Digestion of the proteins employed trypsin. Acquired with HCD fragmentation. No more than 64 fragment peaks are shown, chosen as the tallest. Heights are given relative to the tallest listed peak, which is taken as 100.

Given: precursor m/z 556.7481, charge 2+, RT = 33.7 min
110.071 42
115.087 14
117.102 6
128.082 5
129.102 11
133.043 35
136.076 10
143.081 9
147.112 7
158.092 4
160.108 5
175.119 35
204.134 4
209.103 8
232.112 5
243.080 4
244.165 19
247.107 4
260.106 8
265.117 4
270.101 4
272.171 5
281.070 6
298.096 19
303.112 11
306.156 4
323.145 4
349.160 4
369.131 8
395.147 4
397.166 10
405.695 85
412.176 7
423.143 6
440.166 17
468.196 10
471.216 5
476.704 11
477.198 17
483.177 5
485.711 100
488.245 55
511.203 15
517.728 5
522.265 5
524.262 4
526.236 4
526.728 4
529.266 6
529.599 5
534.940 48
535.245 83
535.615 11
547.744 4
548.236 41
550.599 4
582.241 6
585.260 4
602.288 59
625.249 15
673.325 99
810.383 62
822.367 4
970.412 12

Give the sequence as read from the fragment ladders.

Given a precursor m/z of 556.7481 and a charge of 2+, the neutral mass equals 1111.482 Da.

y-ion ladder, read starting at the C-terminus, from H2O plus a proton (19.018):
y1 175.119: +156.101 = R
y(n) 488.245: +313.126 = an unread stretch
y(n) 602.288: +114.043 = N
y(n) 673.325: +71.037 = A
y(n) 810.383: +137.058 = H
y(n) 970.412: +160.029 = C(+57.02)
Step from the last y ion to MH+: 142.08 = a mass that would fit A + A

We read the b series from the N-terminus, starting from a proton (1.007):
b(n) 143.081: +142.074 = a mass that would fit A + A
b(n) 303.112: +160.031 = C(+57.02)
b(n) 440.166: +137.054 = H
b(n) 511.203: +71.037 = A
b(n) 625.249: +114.046 = N

Putting the steps together: [142.074 Da]C[Carbamidomethyl]HAN[313.126 Da]R. This is not a full sequence.

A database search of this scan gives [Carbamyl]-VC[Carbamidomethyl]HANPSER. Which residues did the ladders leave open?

[Carbamyl]-V accounts for the 142.074 gap (calc. 142.074).
PSE accounts for the 313.126 gap (calc. 313.127).
Its calculated mass is 1111.483 Da, and the precursor gives 1111.482.

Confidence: 0.99
Fragment matches: y8^2+ = 485.711; y6 = 673.325; y7^2+ = 405.695; y7 = 810.383; y5 = 602.288; y4 = 488.245; immonium H = 110.071; precursor-NH3^2+ = 548.236; immonium C(cam) = 133.043; y1 = 175.119; internal-C[Carbamidomethyl]H = 298.096; b3 = 440.166; y8-NH3^2+ = 477.198; b4 = 511.203; b5 = 625.249; a1 = 115.087; y8 = 970.412; b2 = 303.112; y8-H2O^2+ = 476.704; b1 = 143.081; internal-C[Carbamidomethyl]HA = 369.131; internal-HA = 209.103; a3 = 412.176; internal-C[Carbamidomethyl]HAN = 483.177; y4-NH3 = 471.216; internal-C[Carbamidomethyl]H-CO = 270.101; y1-NH3 = 158.092; precursor-H2O^2+ = 547.744; y5-NH3 = 585.260; internal-HAN = 323.145